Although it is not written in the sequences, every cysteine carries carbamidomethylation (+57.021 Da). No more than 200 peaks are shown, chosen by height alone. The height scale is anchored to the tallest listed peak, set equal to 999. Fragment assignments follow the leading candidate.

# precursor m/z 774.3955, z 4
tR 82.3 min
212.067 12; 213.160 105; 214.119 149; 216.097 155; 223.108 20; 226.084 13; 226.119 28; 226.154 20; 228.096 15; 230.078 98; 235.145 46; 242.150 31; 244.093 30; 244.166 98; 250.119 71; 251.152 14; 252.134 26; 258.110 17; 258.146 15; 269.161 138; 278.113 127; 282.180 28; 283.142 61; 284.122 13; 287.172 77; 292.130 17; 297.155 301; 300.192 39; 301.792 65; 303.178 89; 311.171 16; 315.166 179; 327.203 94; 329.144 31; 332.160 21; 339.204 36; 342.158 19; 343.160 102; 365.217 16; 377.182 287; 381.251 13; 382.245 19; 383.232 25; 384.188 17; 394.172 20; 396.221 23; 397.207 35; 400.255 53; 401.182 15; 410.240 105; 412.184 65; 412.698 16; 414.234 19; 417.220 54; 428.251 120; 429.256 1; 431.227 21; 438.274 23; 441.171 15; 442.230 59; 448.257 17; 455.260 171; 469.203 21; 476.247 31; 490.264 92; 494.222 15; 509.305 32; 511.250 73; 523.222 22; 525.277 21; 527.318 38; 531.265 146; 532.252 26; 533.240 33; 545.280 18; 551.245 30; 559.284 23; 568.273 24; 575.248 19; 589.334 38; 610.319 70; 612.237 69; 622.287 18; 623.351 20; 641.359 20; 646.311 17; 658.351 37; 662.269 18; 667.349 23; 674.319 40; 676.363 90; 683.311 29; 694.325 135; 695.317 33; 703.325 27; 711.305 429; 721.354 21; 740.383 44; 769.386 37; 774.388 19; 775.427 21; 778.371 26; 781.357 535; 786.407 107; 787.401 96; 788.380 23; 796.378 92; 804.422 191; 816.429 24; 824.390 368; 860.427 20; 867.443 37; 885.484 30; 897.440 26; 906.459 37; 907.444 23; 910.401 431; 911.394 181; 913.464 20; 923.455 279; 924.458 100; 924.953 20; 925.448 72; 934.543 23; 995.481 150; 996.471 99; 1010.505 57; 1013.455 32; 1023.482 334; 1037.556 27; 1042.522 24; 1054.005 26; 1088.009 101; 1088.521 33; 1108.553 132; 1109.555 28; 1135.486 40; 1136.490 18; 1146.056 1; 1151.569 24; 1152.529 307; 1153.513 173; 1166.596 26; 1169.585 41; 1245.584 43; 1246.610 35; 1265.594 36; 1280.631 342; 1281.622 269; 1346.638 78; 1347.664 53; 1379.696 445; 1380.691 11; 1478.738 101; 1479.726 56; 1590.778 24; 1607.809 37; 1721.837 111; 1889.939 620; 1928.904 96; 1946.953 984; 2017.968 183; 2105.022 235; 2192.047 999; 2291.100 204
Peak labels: 303.178 -> y3+, 417.220 -> y4+, 531.265 -> y5+, 694.325 -> y6+, 781.357 -> y7+, 910.401 -> y8+, 1023.482 -> y9+, 1152.529 -> y10+, 1280.631 -> y11+, 1379.696 -> y12+, 1478.738 -> y13+, 1607.809 -> y14+, 1721.837 -> y15+, 1889.939 -> y17+, 1946.953 -> y18+, 2017.968 -> y19+, 2105.022 -> y20+, 2192.047 -> y21+, 2291.100 -> y22+, 1146.056 -> y22++, 216.097 -> b3+, 315.166 -> b4+, 428.251 -> b5+, 527.318 -> b6+, 641.359 -> b7+, 804.422 -> b8+, 1135.486 -> y10-NH3+, 1590.778 -> y14-NH3+, 1088.009 -> y21-NH3++, 297.155 -> b4-H2O+, 410.240 -> b5-H2O+, 509.305 -> b6-H2O+, 623.351 -> b7-H2O+, 786.407 -> b8-H2O+, 787.401 -> b8-NH3+, 885.484 -> b9-H2O+, 287.172 -> a4+, 400.255 -> a5+, 774.388 -> p++++, 213.160 -> int(VI), 214.119 -> int(VN), 226.119 -> int(AGP), 244.093 -> int(NE), 250.119 -> int(NY-CO), 258.146 -> int(KE), 278.113 -> int(NY), 282.180 -> int(SVI-H2O), 283.142 -> int(PAN), 300.192 -> int(SVI), 327.203 -> int(IVN), 343.160 -> int(NEV), 377.182 -> int(VNY), 412.184 -> int(PANE), 442.230 -> int(NEVV), 476.247 -> int(VNYV), 490.264 -> int(IVNY), 511.250 -> int(PANEV), 610.319 -> int(PANEVV), 429.256 -> b5+ 13C, 1136.490 -> y10-NH3+ 13C, 1380.691 -> y12+ 13C
Shortlist:
1. GASVIVNYVSSAGPANEVVKEIESYNNGAR, probability 0.99
Elemental formula: C133H212N38O47
Intensity explained: 64%
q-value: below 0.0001
Organism: Sordaria macrospora
Observed mass: 3093.553 Da

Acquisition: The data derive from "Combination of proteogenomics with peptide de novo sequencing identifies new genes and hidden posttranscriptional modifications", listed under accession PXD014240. Biological source: Sordaria macrospora. Digestion protease: trypsin.